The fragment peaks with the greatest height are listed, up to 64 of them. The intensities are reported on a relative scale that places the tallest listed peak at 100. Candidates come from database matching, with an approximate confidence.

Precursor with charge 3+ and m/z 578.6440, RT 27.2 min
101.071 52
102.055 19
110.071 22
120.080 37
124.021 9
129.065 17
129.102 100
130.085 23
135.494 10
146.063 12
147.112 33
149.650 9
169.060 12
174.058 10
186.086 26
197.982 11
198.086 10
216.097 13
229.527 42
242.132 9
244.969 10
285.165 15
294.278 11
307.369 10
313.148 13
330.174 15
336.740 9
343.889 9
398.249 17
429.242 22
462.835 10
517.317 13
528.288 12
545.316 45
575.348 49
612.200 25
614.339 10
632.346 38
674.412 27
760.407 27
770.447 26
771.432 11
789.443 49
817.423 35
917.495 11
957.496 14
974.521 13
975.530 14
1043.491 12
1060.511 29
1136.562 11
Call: QRLFSQGQDVSNKVK
P(correct): 0.99
Modified residues: none | Theoretical neutral mass: 1732.9220 Da | Explained intensity: 71% | Taxon: Homo sapiens | Precursor neutral mass: 1732.910 Da | Residues the ladder does not order: Q1-R2, S11-V14
Ions assigned:
101.071 52 a1
102.055 19 none
110.071 22 none
120.080 37 Imm-F
124.021 9 none
129.065 17 none
129.102 100 y1-H2O
130.085 23 y1-NH3
135.494 10 none
146.063 12 none
147.112 33 y1
149.650 9 none
169.060 12 none
174.058 10 none
186.086 26 internal QG
197.982 11 none
198.086 10 internal SQ-H2O
216.097 13 internal SQ
229.527 42 none
242.132 9 none
244.969 10 none
285.165 15 b2
294.278 11 none
307.369 10 none
313.148 13 none
330.174 15 internal SNK
336.740 9 none
343.889 9 none
398.249 17 b3
429.242 22 internal VSNK
462.835 10 none
517.317 13 a4
528.288 12 b4-NH3
545.316 45 b4
575.348 49 y5
612.200 25 none
614.339 10 b5-H2O
632.346 38 b5
674.412 27 y6
760.407 27 b6
770.447 26 none
771.432 11 y7-H2O
789.443 49 y7
817.423 35 b7
917.495 11 y8
957.496 14 y9-NH3
974.521 13 y9
975.530 14 y9 isotope
1043.491 12 b9-NH3
1060.511 29 b9
1136.562 11 none

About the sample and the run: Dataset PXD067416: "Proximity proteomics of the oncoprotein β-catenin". Sample origin: Homo sapiens. Sample details: strain: HEK293T; material: cells, streptavidin pull-down of biotinylated proteins; treatment: biotin; dose: 500 µM biotin; time: 3 h biotin labelling; medium: DMEM with 10% fetal bovine serum. Proteolysis: trypsin. These are HCD spectra acquired on LTQ Orbitrap Velos.